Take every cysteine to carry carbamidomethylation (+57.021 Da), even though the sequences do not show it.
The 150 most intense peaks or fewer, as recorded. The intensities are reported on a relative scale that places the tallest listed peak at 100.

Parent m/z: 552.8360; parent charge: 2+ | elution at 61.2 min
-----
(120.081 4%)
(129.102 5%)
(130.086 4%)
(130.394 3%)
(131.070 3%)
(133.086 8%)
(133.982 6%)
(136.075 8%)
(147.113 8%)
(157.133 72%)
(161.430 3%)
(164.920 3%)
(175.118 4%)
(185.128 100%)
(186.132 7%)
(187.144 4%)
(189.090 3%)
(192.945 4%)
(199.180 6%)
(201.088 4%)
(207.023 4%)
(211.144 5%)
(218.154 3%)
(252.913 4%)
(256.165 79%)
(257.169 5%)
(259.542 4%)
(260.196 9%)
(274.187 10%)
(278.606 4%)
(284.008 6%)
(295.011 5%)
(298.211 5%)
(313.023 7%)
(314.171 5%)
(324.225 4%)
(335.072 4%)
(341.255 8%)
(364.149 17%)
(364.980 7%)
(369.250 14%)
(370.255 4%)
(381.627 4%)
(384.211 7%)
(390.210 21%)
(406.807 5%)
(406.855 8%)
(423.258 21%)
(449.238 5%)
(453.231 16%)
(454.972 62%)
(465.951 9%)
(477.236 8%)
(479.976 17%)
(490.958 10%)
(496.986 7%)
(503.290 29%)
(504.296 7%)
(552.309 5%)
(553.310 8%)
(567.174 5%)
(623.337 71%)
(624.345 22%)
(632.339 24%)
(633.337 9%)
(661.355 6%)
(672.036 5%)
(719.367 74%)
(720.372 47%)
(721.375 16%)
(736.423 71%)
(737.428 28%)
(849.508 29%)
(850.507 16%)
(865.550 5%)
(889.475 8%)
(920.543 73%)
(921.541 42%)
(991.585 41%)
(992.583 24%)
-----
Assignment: IAALIAEYLK
Match probability: 0.99
Modified residues: none | Formula: C53H89N11O14 | Calculated monoisotopic mass: 1103.6590 Da | Error: -1.4 ppm | Observed mass: 1103.657 Da
Peak assignments: 129.102 y_1-18 | 130.086 y_1-17 | 136.075 immonium Y | 147.113 y_1 | 157.133 a_2 | 185.128 b_2 | 186.132 b_2 isotope | 201.088 internal AE | 256.165 b_3 | 257.169 b_3 isotope | 260.196 y_2 | 298.211 internal ALI | 314.171 internal IAE | 341.255 a_4 | 364.149 internal AEY | 369.250 b_4 | 370.255 b_4 isotope | 423.258 y_3 | 477.236 internal IAEY | 623.337 y_5 | 624.345 y_5 isotope | 736.423 y_6 | 737.428 y_6 isotope | 849.508 y_7 | 850.507 y_7 isotope | 920.543 y_8 | 921.541 y_8 isotope | 991.585 y_9 | 992.583 y_9 isotope

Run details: The biological material was derived from Homo sapiens. Fragmentation: HCD.